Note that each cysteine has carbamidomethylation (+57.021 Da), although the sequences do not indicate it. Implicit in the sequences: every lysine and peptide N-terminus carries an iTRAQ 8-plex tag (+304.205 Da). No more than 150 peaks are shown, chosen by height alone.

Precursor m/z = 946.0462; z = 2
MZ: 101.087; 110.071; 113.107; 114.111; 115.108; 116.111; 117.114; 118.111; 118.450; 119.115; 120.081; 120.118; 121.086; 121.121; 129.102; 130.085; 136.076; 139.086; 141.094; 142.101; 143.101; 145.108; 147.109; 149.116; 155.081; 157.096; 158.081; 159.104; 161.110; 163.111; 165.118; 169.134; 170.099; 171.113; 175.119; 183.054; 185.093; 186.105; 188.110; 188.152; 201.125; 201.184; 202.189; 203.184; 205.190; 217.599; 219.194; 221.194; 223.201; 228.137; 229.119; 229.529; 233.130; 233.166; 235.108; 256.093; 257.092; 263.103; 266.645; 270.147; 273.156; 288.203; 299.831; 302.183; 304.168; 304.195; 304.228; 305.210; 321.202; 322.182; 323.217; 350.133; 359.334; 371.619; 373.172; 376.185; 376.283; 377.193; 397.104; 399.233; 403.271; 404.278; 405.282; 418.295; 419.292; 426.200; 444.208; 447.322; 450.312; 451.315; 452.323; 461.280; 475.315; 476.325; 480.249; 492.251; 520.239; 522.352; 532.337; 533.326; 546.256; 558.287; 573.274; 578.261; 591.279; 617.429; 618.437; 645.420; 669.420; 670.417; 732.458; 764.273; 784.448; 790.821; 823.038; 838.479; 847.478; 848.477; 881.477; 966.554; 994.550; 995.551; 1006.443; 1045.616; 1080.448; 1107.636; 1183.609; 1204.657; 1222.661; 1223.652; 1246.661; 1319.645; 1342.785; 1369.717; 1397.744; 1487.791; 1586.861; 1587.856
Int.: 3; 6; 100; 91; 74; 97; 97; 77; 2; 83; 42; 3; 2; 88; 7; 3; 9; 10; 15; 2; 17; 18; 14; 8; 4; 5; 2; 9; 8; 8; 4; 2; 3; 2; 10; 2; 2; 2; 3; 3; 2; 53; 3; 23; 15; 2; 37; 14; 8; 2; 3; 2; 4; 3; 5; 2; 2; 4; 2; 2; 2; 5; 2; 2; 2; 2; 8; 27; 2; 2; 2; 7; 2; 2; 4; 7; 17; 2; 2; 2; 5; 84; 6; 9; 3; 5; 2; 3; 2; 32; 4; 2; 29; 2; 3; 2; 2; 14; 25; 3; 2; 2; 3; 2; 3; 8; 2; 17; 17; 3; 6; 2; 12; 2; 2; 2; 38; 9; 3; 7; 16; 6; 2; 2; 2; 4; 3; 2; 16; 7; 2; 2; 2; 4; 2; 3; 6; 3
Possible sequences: {"VAGLSDFIDFAK": "99%"}
Monoisotopic mass: 1890.0712 Da
Precursor mass error: +3.5 ppm
Intensity explained: 68%
From protein: NodB homology domain-containing protein (PHATRDRAFT_40052, B7GAC5)
Residues: 308-319
Species: Phaeodactylum tricornutum
Order not shown by the fragments: none
Identified fragments: [(113.11, "reporter"), (114.11, "reporter"), (115.11, "reporter"), (116.11, "reporter"), (117.11, "reporter"), (118.11, "reporter"), (119.12, "reporter"), (120.12, "reporter"), (121.12, "reporter"), (171.11, "GL internal"), (229.12, "ID internal"), (235.11, "DF-CO internal"), (263.10, "DF internal"), (305.21, "intact tag"), (350.13, "SDF internal"), (373.17, "GLSD internal"), (376.19, "DFI internal"), (376.28, "a_1"), (404.28, "b_1"), (405.28, "b_1 M+1"), (447.32, "a_2"), (451.32, "y_1"), (475.32, "b_2"), (522.35, "y_2"), (532.34, "b_3"), (617.43, "a_4"), (618.44, "a_4 M+1"), (645.42, "b_4"), (669.42, "y_3"), (670.42, "y_3 M+1"), (732.46, "b_5"), (784.45, "y_4"), (847.48, "b_6"), (848.48, "b_6 M+1"), (966.55, "a_7"), (994.55, "b_7"), (995.55, "b_7 M+1"), (1107.64, "b_8"), (1204.66, "b_9-H2O"), (1222.66, "b_9"), (1246.66, "y_8"), (1369.72, "b_10"), (1487.79, "y_11")]

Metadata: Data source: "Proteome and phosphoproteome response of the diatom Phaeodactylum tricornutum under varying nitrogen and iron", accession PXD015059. The sample originates from Phaeodactylum tricornutum. Sample details: material: cells. Digestion: trypsin. The experiment used LTQ Orbitrap Velos as its mass spectrometer.